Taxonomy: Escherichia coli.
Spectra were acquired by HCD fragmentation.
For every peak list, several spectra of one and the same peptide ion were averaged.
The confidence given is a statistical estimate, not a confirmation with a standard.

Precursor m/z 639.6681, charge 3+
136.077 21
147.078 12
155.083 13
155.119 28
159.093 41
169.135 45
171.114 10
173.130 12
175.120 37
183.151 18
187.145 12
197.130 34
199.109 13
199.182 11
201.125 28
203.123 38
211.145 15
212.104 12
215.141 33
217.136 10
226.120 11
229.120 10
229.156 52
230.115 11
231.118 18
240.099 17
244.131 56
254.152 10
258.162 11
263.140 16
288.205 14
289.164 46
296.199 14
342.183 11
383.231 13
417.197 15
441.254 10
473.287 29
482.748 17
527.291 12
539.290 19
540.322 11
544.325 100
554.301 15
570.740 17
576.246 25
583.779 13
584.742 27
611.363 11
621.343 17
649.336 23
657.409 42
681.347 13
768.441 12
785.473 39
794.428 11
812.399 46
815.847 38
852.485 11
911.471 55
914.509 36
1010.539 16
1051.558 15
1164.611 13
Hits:
  VMWVDATSIEQIANALR (prob. 0.99)
Backbone bonds with an ion: 9 of 16; From protein: Vitamin B12-binding protein (btuF, P37028); Protein's organism: Escherichia coli; Order taken from the database: V1-M2, V4-I9, N14-A15
Matched peaks: 159.09 (Imm-W), 175.12 (y1), 203.12 (a2), 231.12 (b2), 288.21 (y2), 417.20 (b3), 473.29 (y4), 544.33 (y5), 657.41 (y6), 768.44 (y7-NH3), 785.47 (y7), 914.51 (y8)